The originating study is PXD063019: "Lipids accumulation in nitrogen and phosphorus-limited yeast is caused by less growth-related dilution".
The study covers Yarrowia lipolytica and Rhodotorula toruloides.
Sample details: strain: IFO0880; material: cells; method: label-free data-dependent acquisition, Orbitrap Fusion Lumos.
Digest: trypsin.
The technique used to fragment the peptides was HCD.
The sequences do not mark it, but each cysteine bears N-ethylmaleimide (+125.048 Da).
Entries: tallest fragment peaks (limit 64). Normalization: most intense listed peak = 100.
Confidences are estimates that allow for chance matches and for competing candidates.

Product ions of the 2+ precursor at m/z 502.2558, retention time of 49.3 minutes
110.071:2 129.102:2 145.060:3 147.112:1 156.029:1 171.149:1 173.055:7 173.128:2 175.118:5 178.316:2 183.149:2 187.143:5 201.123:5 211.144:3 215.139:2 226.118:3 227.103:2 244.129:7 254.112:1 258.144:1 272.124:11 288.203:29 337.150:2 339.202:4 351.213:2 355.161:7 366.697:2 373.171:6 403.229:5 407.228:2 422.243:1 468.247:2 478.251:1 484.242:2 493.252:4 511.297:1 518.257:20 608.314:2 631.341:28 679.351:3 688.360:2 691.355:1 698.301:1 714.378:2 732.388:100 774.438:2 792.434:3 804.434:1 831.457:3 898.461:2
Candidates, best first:
  DGVTLDDIR | 99%
Elemental formula: C41H70N12O17
Share of listed intensity explained: 85%
Backbone bonds with an ion: 7 of 8
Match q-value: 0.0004
Observed mass: 1002.497 Da
Residues whose order the peaks leave open: D1-G2
Peaks accounted for: 732.388 y6 | 288.203 y2 | 631.341 y5 | 518.257 y4 | 272.124 b3 | 173.055 b2 | 355.161 b4-H2O | 244.129 a3 | 373.171 b4 | 403.229 y3 | 187.143 int. TL-CO | 201.123 int. VT | 175.118 y1 | 493.252 precursor-H2O++ | 831.457 y7 | 145.060 a2 | 714.378 y6-H2O | 366.697 y6++ | 215.139 int. TL | 407.228 y7-H2O++ | 468.247 b5-H2O | 173.128 int. VT-CO | 698.301 b7-H2O | 258.144 int. GVT | 254.112 b3-H2O